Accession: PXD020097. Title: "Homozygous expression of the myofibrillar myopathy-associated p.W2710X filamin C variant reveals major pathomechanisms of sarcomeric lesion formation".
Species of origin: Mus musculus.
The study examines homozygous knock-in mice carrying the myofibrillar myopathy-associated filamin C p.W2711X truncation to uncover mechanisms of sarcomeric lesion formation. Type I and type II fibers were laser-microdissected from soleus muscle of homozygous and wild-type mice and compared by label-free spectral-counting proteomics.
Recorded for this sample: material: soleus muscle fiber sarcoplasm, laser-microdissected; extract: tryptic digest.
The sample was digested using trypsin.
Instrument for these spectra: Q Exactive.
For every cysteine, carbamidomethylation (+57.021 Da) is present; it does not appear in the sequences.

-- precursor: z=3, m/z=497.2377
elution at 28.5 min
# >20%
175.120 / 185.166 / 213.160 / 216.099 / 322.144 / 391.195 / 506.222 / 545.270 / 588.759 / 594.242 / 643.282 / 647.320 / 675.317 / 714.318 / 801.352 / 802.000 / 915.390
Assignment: VITNFNSAHDTDR (confident)
Calculated mass: 1488.6957 Da | Bonds covered: 9 of 12 | Protein match: Protein-glutamine gamma-glutamyltransferase E (Tgm3, Q08189) | Organism: Mus musculus | Precursor neutral mass: 1488.691 Da
Annotated peaks: 175.120 = y1; 185.166 = a2; 213.160 = b2; 216.099 = int. TN; 322.144 = y5²⁺; 391.195 = y3; 506.222 = y4; 588.759 = y10²⁺; 643.282 = y5; 714.318 = y6; 801.352 = y7; 915.390 = y8